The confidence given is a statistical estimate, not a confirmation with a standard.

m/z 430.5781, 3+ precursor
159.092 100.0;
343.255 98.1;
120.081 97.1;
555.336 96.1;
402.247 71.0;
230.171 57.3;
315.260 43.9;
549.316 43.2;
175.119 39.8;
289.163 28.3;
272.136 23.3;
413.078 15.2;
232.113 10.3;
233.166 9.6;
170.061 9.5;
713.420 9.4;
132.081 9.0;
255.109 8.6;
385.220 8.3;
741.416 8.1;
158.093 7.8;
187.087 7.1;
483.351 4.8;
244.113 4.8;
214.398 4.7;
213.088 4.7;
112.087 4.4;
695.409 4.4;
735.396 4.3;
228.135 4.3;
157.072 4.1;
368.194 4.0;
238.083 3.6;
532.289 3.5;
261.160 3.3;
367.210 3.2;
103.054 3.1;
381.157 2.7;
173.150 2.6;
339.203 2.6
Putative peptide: (tmt)-IPDWFLNR
ID confidence: 0.99
Molecular formula: C59[13C]4H93N14[15N]O14
Calculated mass: 1288.7131 Da
Error: -0.5 ppm
Backbone bonds with an ion: 6 of 7
Source protein: Small ribosomal subunit protein uS13 (RPS18, P62269)
Position in protein: 79-86
Protein's organism: Homo sapiens
Order not fixed by the main ion series: P2-D3
Peak annotations:
mz,ion
175.119,y1
289.163,y2
402.247,y3
549.316,y4
735.396,y5
343.255,b1
555.336,b3
741.416,b4
158.093,y1-NH3
272.136,y2-NH3
385.220,y3-NH3
532.289,y4-NH3
315.260,a1
713.420,a4
213.088,int PD
228.135,int LN
233.166,int FL-CO
261.160,int FL
112.087,R-NH3 immonium
120.081,F immonium
159.092,W immonium
230.171,whole tag

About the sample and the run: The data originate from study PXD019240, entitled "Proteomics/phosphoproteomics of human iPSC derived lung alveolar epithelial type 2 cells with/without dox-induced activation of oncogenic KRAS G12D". The sample is from Homo sapiens. Sample conditions: strain: iPSC line with NKX2-1 GFP and SFTPC tdTomato reporters; material: iPSC-derived alveolar epithelial type 2 cells; genotype: doxycycline-inducible KRAS G12D in AAVS1; extract: whole proteome; tmt mix: doxycycline vs vehicle. The peptides come from proteins digested with trypsin. Instrument for these spectra: Q Exactive HF-X. These are deconvoluted peaks, so an ion of higher charge, the precursor included, can appear at its 1+ m/z.